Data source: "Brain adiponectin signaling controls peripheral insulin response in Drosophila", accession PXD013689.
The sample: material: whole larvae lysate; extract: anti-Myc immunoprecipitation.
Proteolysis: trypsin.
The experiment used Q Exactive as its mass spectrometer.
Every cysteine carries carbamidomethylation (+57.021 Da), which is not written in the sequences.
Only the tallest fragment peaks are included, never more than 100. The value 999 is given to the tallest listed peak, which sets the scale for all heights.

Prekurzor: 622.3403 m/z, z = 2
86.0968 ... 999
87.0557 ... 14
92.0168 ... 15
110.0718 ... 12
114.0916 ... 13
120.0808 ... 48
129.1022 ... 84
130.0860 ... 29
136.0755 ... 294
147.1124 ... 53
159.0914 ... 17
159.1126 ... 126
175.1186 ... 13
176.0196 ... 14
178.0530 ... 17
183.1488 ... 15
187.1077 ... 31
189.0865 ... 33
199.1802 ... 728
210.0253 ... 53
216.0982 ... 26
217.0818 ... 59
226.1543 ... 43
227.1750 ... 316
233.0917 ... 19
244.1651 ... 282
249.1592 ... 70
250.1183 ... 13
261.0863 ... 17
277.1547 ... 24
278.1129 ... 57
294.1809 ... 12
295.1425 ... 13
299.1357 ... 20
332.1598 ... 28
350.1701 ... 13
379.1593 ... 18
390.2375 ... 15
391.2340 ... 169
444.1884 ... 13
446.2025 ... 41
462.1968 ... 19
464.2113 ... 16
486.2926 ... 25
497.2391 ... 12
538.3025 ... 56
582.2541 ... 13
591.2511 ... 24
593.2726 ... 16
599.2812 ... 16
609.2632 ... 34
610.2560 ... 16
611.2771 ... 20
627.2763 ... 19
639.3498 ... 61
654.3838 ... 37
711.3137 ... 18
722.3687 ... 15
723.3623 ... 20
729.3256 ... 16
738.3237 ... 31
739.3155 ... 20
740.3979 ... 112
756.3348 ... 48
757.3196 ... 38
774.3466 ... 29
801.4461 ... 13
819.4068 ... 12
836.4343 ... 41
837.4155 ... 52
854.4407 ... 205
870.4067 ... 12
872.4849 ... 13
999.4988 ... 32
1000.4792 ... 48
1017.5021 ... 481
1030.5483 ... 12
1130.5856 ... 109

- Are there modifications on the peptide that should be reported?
  No, none to report.

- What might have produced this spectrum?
  ILYNTTFFPK - confident

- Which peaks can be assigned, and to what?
  147.1124 = y1, 244.1651 = y2, 391.2340 = y3, 538.3025 = y4, 639.3498 = y5, 740.3979 = y6, 854.4407 = y7, 1017.5021 = y8, 1130.5856 = y9, 227.1750 = b2, 390.2375 = b3, 129.1022 = y1-H2O, 130.0860 = y1-NH3, 226.1543 = y2-H2O, 837.4155 = y7-NH3, 999.4988 = y8-H2O, 1000.4792 = y8-NH3, 199.1802 = a2, 216.0982 = int. NT, 249.1592 = int. LY-CO, 250.1183 = int. YN-CO, 277.1547 = int. LY, 278.1129 = int. YN, 295.1425 = int. FF, 332.1598 = int. TTF-H2O, 350.1701 = int. TTF, 379.1593 = int. YNT, 464.2113 = int. NTTF, 497.2391 = int. TTFF, 86.0968 = imm L/I, 87.0557 = imm N, 120.0808 = imm F, 136.0755 = imm Y